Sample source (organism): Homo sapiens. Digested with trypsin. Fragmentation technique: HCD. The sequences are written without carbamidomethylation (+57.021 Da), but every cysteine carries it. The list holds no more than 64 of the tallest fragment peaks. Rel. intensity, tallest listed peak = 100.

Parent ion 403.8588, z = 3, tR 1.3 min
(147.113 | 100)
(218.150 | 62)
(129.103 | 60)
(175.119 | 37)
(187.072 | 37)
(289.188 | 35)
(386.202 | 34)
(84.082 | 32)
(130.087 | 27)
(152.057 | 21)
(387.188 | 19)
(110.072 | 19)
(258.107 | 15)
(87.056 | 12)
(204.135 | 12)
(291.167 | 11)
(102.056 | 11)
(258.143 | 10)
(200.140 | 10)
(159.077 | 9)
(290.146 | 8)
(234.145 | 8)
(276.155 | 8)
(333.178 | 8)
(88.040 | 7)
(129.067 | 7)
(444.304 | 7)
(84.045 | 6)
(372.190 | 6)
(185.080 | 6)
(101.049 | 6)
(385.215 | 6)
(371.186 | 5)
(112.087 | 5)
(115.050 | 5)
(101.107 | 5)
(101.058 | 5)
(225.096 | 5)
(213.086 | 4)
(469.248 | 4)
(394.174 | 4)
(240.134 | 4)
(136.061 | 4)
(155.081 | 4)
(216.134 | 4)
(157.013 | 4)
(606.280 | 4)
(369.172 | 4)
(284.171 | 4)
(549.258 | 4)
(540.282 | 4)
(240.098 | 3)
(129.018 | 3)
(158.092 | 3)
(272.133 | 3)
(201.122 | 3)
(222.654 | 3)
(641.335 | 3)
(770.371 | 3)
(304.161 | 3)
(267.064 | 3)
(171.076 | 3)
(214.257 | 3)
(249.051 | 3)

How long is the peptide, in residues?
It contains 11 residues.

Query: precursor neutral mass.
1208.555 Da [(m/z − 1.00728) × 3].

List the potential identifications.
NTSHETAANHK
Certainty: 99%

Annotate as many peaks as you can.
84.045 E-H2O immonium
84.082 K-NH3 immonium
87.056 a1
101.107 K immonium
102.056 E immonium
110.072 H immonium
129.103 y1-H2O
130.087 y1-NH3
147.113 y1
284.171 y2
469.248 y4
540.282 y5
641.335 y6
770.371 y7

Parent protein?
Dual E2 ubiquitin-conjugating enzyme/E3 ubiquitin-protein ligase BIRC6 (BIRC6, Q9NR09), residues 202 to 212.

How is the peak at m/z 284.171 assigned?
You are looking at y2 at m/z 284.171, which corresponds to the last 2 residues (HK), charge 1+.

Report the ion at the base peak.
m/z 147.113 is identified as y1, representing the last residue (K), charge 1+.